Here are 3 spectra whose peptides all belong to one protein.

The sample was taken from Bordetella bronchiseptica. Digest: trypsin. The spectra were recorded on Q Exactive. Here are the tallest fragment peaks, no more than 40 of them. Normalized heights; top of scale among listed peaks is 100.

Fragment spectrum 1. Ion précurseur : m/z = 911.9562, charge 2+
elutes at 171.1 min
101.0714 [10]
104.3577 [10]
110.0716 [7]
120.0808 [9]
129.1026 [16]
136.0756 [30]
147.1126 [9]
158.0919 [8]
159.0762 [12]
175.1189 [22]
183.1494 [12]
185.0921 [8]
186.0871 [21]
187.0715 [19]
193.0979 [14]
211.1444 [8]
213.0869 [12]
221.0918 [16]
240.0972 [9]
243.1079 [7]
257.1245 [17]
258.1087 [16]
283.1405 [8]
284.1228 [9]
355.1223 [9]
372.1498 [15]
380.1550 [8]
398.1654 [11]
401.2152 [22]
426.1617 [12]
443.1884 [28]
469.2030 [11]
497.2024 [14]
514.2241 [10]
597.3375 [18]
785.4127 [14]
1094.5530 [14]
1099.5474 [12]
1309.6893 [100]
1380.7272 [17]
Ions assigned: 101.07 [imm. Q], 158.09 [y1-17], 159.08 [a2], 175.12 [y1], 183.15 [int. PI-28], 186.09 [int. AN], 187.07 [b2], 211.14 [int. PI], 240.10 [b3-18], 257.12 [int. AAN], 258.11 [b3], 355.12 [b4-17], 372.15 [b4], 401.22 [y3], 426.16 [b5-17], 443.19 [b5], 497.20 [b6-17], 514.22 [b6], 597.34 [y5], 785.41 [y7], 1099.55 [y9], 1309.69 [y11], 1380.73 [y12]
Assignment: DAANAAPIWQSTPVPER (confidence 0.99)

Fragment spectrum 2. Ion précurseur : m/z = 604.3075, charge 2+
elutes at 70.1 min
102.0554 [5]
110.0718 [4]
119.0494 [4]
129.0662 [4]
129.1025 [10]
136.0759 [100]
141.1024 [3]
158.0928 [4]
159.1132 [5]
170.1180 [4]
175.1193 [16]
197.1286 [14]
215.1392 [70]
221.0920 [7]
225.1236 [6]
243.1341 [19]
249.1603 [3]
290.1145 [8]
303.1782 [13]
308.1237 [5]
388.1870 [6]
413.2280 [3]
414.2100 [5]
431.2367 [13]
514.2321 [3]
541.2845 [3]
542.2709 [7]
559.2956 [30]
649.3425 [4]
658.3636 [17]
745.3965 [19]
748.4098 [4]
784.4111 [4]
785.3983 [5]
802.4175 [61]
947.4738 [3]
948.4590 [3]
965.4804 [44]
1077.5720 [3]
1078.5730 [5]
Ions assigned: 102.06 [a1], 129.07 [int. GA], 136.08 [imm. Y], 158.09 [y1-17], 175.12 [y1], 215.14 [a2], 221.09 [int. YG], 225.12 [b2-18], 243.13 [b2], 290.11 [int. YGS-18], 303.18 [y3], 308.12 [int. YGS], 388.19 [b3-18], 413.23 [y4-18], 414.21 [y4-17], 431.24 [y4], 542.27 [y5-17], 559.30 [y5], 658.36 [y6], 745.40 [y7], 784.41 [y8-18], 785.40 [y8-17], 802.42 [y8], 947.47 [y9-18], 948.46 [y9-17], 965.48 [y9], 1078.57 [y10]
Assignment: ELYGSVQQGAR (confidence 0.99)

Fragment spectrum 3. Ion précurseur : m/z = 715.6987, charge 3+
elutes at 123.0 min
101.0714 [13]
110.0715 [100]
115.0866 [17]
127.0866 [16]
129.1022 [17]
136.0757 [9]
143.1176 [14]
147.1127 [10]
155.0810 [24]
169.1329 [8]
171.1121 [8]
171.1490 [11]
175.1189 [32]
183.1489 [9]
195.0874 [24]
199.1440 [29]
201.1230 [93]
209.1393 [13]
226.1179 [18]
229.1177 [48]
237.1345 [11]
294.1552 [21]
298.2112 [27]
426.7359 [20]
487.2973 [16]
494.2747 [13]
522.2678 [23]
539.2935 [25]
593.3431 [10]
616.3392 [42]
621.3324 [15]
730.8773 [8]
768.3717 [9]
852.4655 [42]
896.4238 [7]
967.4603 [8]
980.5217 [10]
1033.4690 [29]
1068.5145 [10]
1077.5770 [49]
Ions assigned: 101.07 [imm. Q], 110.07 [imm. H], 175.12 [y1], 195.09 [int. GH], 201.12 [a2], 209.14 [int. HV-28], 226.12 [int. PQ], 229.12 [b2], 237.13 [int. HV], 294.16 [int. VGH], 426.74 [y7(2+)], 487.30 [y4], 494.27 [a5], 522.27 [b5], 539.29 [y9(2+)], 593.34 [a6], 616.34 [y5], 621.33 [b6], 768.37 [b7], 852.47 [y7], 896.42 [b8], 967.46 [b9], 980.52 [y8], 1068.51 [b10], 1077.58 [y9]
Assignment: DIVGHVM(+15.99)QATPQHVEQALR (confidence 0.99)

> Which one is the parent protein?
Bifunctional protein PutA (putA, A0A0H3LL36).

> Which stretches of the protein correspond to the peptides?
ELYGSVQQGAR (599-609), DIVGHVMQATPQHVEQALR (667-685), DAANAAPIWQSTPVPER (686-702).

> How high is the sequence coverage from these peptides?
The coverage comes to 47 of 1273 residues, or 4%.